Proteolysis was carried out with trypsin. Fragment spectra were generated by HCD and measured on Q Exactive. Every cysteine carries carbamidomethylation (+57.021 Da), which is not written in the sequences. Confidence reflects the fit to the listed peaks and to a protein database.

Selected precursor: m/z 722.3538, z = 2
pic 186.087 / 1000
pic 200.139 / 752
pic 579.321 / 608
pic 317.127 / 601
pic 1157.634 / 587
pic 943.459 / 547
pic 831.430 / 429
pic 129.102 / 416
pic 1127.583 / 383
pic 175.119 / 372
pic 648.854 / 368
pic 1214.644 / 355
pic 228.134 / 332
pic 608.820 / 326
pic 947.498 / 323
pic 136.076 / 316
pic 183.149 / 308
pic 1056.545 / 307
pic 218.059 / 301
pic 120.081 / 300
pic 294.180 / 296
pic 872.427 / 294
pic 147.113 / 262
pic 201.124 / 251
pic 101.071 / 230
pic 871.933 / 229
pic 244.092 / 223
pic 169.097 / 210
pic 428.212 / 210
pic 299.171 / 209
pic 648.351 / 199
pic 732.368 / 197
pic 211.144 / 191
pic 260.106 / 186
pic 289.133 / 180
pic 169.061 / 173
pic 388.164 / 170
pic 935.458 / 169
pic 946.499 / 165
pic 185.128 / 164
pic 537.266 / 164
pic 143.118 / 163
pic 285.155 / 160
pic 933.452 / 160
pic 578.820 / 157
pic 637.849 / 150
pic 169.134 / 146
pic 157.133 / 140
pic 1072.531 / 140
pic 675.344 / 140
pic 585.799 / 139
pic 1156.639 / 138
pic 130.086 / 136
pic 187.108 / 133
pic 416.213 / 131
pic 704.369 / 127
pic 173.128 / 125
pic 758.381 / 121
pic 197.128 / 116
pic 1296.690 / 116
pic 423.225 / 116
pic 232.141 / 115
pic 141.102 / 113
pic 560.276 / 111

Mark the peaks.
y1 175.119, y2 232.141, y6 758.381, y7 872.427, y8 943.459, y9 1056.545, y10 1127.583, b2 218.059, b3 317.127, b4 388.164, a3 289.133, internal GVA 228.134, internal LAN 299.171, immonium Y 136.076

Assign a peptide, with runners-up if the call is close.
CGVALANSYYLGR (confidence 0.99)

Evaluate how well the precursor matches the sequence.
Error in ppm: -3.2 (calculated m/z 722.3561).

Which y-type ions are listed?
y1, y2, y6, y7, y8, y9 and y10.